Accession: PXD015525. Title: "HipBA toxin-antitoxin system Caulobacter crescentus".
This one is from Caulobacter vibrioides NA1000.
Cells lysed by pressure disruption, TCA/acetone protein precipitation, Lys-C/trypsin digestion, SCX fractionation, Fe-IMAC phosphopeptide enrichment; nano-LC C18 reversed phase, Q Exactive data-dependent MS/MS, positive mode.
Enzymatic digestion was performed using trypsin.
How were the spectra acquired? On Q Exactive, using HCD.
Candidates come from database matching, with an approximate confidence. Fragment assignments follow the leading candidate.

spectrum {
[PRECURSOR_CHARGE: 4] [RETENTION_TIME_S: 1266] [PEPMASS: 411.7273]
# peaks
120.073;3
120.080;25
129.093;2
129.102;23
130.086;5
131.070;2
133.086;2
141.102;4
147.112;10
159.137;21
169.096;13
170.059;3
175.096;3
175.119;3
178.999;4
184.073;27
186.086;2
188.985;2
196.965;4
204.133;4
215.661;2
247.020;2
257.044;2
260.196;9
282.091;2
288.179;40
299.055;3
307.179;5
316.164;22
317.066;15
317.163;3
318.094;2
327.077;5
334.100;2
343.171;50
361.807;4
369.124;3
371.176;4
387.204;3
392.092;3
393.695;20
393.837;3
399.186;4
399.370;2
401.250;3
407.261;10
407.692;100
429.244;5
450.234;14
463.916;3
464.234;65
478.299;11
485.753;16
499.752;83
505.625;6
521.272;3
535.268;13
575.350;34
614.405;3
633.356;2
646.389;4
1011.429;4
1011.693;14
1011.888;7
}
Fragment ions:
ion	m/z
y1 +K	147.112
y2 +L	260.196
y3 +F	407.261
y3^2	204.133
y4 +A	478.299
y5 +P	575.350
y5^2	288.179
y6 +A	646.389
b6^2	343.171
b7^2 +E	407.692
b8^2 +I	464.234
b9^2 +A	499.752
b10^2 +A	535.268
y1-H2O	129.102
y1-NH3	130.086
int. AP-CO	141.102
int. AP	169.096
int. PAF	316.164
int. APAF	387.204
int. PAFL	429.244
F immonium	120.080
Match: RARGEDEIAAPAFLK (near certain)
Elemental formula: C72H118N22O22
Calculated monoisotopic mass: 1642.8791 Da
Precursor error: +0.6 ppm
Explained intensity: 69%
Bonds covered: 9 of 14
From protein: ATP-dependent transporter SufC (sufC, A0A0H3C8K7)
Measured neutral mass: 1642.880 Da